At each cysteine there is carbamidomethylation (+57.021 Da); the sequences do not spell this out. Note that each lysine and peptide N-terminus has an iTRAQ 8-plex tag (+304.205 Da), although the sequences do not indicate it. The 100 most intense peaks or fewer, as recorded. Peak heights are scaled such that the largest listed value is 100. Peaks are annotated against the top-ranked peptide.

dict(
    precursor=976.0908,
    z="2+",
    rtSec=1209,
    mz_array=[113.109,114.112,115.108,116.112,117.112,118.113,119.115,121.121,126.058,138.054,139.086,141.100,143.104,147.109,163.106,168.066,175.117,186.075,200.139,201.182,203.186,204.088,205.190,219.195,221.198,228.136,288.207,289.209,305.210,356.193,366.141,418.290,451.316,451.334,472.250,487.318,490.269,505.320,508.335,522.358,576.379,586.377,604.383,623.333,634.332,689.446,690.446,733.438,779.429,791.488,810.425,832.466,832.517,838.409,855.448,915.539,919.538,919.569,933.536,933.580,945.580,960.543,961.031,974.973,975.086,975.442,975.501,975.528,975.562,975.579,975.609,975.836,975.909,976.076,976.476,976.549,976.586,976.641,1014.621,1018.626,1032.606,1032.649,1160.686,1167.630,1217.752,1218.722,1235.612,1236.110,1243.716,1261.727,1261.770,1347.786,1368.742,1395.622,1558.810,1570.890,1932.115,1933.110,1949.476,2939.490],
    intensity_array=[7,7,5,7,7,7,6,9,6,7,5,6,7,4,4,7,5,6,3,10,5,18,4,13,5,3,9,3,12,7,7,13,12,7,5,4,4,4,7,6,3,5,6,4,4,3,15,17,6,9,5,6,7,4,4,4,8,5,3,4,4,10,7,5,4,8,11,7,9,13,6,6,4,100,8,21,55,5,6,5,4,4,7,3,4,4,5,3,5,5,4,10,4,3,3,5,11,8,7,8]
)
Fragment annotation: 113.109 reporter, 114.112 reporter, 115.108 reporter, 116.112 reporter, 117.112 reporter, 118.113 reporter, 119.115 reporter, 121.121 reporter, 305.210 whole tag, 418.290 b1, 451.316 y1, 487.318 b2-18, 505.320 b2, 522.358 y2, 586.377 b3-18, 690.446 y4, 733.438 b4, 791.488 y5, 832.517 b5, 915.539 b6-18, 919.538 y6, 933.536 b6, 1014.621 b7-18, 1018.626 y7, 1032.606 b7, 1160.686 b8, 1218.722 y9, 1243.716 b9-18, 1261.727 b9, 1347.786 y10
Matches:
1) LSVEVTVQTPAAK [very high, 99%]
Theoretical neutral mass: 1950.1611 Da | Mass error: +3.0 ppm | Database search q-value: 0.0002 | Measured neutral mass: 1950.167 Da | Stretches of unproven order: P10-A11

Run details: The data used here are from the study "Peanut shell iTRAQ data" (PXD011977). The biological source of the sample is Arachis hypogaea. Conditions of this sample: run type: fraction series; material: shell; extract: high-pH reversed-phase peptide fraction; itraq channels: mixed treatment conditions. Proteins were digested with trypsin. For these measurements the instrument was TripleTOF 5600.